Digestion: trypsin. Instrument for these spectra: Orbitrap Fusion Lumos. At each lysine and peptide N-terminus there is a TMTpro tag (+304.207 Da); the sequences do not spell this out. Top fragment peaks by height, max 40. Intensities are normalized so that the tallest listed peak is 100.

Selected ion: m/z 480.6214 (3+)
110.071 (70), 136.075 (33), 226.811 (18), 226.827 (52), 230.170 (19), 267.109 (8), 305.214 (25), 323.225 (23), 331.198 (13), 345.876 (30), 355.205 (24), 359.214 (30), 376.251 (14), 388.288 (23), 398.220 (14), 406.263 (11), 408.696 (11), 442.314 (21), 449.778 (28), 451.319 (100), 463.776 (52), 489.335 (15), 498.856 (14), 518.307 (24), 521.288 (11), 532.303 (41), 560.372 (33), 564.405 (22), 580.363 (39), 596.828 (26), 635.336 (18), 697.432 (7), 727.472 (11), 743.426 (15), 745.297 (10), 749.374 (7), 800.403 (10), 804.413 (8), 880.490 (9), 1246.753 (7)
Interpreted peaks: 451.319 = y1; 580.363 = y2; 743.426 = y3; 880.490 = y4; 376.251 = b1; 489.335 = b2; 560.372 = b3; 697.432 = b4; 110.071 = imm(H); 136.075 = imm(Y); 305.214 = cleaved tag
First choice: AIAHYEK 99%
Formula: C54[13C]14H108N12[15N]4O17; Calculated mass: 1438.8429 Da; Error: -0.4 ppm; Intensity explained: 38%; Cleavages seen: 6 of 6; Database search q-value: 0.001; Residues whose order the peaks leave open: none